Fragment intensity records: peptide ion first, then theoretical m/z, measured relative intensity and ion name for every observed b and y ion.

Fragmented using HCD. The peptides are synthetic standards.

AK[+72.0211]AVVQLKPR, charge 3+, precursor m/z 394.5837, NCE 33
m=175.1190 h=100 = y(1)
m=272.1605 h=38 = b(2)
m=272.1717 h=42 = y(2)
m=321.2083 h=9 = y(5) 2+
m=343.1976 h=20 = b(3)
m=370.7425 h=41 = y(6) 2+
m=400.2667 h=38 = y(3)
m=420.2767 h=5 = y(7) 2+
m=442.2660 h=9 = b(4)
m=455.7896 h=15 = b(8) 2+
m=455.7953 h=15 = y(8) 2+
m=513.3508 h=76 = y(4)
m=641.4093 h=85 = y(5)
m=740.4777 h=80 = y(6)
m=839.5461 h=13 = y(7)
m=910.5720 h=14 = b(8)
m=910.5833 h=14 = y(8)

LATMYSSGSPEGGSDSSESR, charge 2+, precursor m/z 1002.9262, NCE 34
m=175.1190 h=28 = y(1)
m=185.1284 h=14 = b(2)
m=262.1510 h=17 = y(2)
m=286.1761 h=39 = b(3)
m=554.2311 h=12 = y(11) 2+
m=565.2576 h=26 = y(5)
m=824.3381 h=11 = y(8)
m=881.3596 h=37 = y(9)
m=1107.4548 h=100 = y(11)
m=1194.4869 h=14 = y(12)
m=1251.5084 h=44 = y(13)
m=1338.5404 h=43 = y(14)
m=1425.5724 h=64 = y(15)
m=1588.6357 h=24 = y(16)

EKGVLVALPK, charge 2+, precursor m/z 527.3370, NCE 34
m=147.1128 h=7 = y(1)
m=258.1448 h=7 = b(2)
m=315.1663 h=1 = b(3)
m=414.2347 h=8 = b(4)
m=428.2867 h=100 = y(4)
m=454.2842 h=1 = b(9) 2+
m=527.3188 h=1 = b(5)
m=527.3552 h=21 = y(5)
m=640.4392 h=7 = y(6)
m=907.5612 h=1 = b(9)

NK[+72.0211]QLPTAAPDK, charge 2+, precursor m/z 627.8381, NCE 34
m=147.1128 h=84 = y(1)
m=262.1397 h=11 = y(2)
m=315.1663 h=91 = b(2)
m=359.1925 h=84 = y(3)
m=430.2296 h=17 = y(4)
m=443.2249 h=43 = b(3)
m=556.3090 h=11 = b(4)
m=699.3672 h=100 = y(7)
m=812.4512 h=35 = y(8)
m=940.5098 h=25 = y(9)

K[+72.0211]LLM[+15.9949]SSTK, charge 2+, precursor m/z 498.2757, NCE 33
m=147.1128 h=22 = y(1)
m=248.1605 h=8 = y(2)
m=314.2074 h=28 = b(2)
m=335.1925 h=10 = y(3)
m=422.2245 h=24 = y(4)
m=427.2915 h=16 = b(3)
m=569.2599 h=26 = y(5)
m=574.3269 h=2 = b(4)
m=682.3440 h=100 = y(6)
m=795.4280 h=41 = y(7)